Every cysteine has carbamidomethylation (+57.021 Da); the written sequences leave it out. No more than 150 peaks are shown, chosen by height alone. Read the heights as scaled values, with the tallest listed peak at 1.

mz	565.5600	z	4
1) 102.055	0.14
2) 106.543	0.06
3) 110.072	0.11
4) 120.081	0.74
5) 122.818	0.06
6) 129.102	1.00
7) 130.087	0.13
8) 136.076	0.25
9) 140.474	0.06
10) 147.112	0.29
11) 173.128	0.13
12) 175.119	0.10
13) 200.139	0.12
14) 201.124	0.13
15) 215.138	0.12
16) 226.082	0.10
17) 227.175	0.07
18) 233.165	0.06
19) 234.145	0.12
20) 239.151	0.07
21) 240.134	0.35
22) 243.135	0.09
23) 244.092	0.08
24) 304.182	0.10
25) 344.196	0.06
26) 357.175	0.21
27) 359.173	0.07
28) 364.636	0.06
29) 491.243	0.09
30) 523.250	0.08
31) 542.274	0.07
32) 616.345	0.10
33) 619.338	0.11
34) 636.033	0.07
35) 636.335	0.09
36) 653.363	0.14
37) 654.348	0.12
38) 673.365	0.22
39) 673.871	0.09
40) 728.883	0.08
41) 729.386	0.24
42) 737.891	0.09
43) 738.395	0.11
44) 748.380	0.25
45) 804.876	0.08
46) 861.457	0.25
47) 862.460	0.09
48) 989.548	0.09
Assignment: QKVDSLLENLEKIEKEQSK selected as M+1
Estimated confidence: 0.90
Alternative assignments: none in contention
Mods: none; Theoretical neutral mass: 2257.2165 Da; Explained intensity: 60%; Bond coverage: 10 of 18; Neutral mass: 2258.211 Da (M+1 peak); Order taken from the database: Q1-L7, L10-E11, E16-Q17
Fragment matches: 129.102 [y1-18], 240.134 [b2-17], 147.112 [y1], 748.380 [y6], 861.457 [y7], 729.386 [y12-18^2 isotope], 673.365 [y11^2], 357.175 [internal LEN], 102.055 [E immonium], 653.363 [b6-18], 130.087 [y1-17], 234.145 [y2], 654.348 [b6-17], 738.395 [y12^2 isotope], 619.338 [y5], 616.345 [y10^2], 862.460 [y7 isotope], 989.548 [y8], 491.243 [y4], 673.871 [y11^2 isotope], 737.891 [y12^2], 728.883 [y12-18^2], 239.151 [b2-18], 344.196 [y3-18]

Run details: Sample origin: Homo sapiens. Nuclear protein extracts of untreated PBMCs, split into four fractions, digested and analysed by LC-MS/MS on a Q Exactive high-resolution mass spectrometer. Sample details: material: peripheral blood mononuclear cells; treatment: untreated control; extract: nuclear proteins; method: Q Exactive LC-MS/MS. Digestion of the proteins employed trypsin. Fragmentation was done with HCD.